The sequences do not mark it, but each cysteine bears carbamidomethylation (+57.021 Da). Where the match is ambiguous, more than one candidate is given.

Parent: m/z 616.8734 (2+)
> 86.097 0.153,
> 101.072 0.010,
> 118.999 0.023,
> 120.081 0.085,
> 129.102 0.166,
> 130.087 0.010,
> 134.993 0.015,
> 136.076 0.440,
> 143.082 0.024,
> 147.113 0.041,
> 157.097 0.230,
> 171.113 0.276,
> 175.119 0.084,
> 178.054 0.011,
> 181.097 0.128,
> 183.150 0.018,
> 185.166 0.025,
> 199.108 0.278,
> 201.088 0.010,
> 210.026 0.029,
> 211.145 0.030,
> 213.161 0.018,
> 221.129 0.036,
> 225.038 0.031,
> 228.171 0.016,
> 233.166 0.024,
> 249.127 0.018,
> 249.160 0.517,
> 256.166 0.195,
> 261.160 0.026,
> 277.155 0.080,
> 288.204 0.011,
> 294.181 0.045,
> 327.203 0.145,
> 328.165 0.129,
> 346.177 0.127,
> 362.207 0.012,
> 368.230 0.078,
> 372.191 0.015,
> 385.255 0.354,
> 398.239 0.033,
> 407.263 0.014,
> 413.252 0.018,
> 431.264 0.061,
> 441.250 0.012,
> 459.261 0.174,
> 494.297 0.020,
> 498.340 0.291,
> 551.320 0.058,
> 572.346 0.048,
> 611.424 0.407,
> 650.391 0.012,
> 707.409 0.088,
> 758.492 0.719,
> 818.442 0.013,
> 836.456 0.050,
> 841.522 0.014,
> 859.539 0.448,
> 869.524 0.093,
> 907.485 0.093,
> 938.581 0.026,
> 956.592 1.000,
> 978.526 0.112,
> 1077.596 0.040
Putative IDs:
* YLPTFLIPLR - 99%
Modified residues: none
Molecular formula: C62H97N13O13
Theoretical neutral mass: 1231.7329 Da
Error: -0.5 ppm
Matched intensity: 77%
Bond coverage: 8 of 9
Protein match: Efficient mitochondria targeting-associated protein 19 (EMA19, Q12155)
Protein's organism: Saccharomyces cerevisiae
Measured neutral mass: 1231.732 Da
Identified fragments: imm. L/I at 86.10, imm. F at 120.08, imm. Y at 136.08, internal-PT-CO at 171.11, y1 at 175.12, internal-PT-H2O at 181.10, internal-LP-CO at 183.15, internal-PT at 199.11, internal-LP at 211.15, internal-FL-CO at 233.17, a2 at 249.16, internal-FL at 261.16, b2 at 277.16, y2 at 288.20, internal-PTF-H2O at 328.17, internal-PTF at 346.18, internal-TFL at 362.21, y3-NH3 at 368.23, y3 at 385.26, internal-LPTF at 459.26, y4 at 498.34, internal-PTFLI at 572.35, y5 at 611.42, y6 at 758.49, y7-H2O at 841.52, y7 at 859.54, y8-H2O at 938.58, y8 at 956.59

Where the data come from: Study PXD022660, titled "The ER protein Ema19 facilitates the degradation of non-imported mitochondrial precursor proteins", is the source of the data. Organisms in this study: Chlamydomonas reinhardtii and Saccharomyces cerevisiae. The study asks how the ER membrane protein Ema19 affects the fate of mitochondrial precursor proteins that fail to be imported in yeast. Sample details: material: cell lysate; medium: full medium with 2% glucose; extract: GFP-Trap co-immunoprecipitation, on-bead tryptic digest. The peptides result from digestion with trypsin. Mass spectrometer used: Q Exactive HF. Where isotope peaks gave a fragment's charge, it was converted to its singly charged m/z.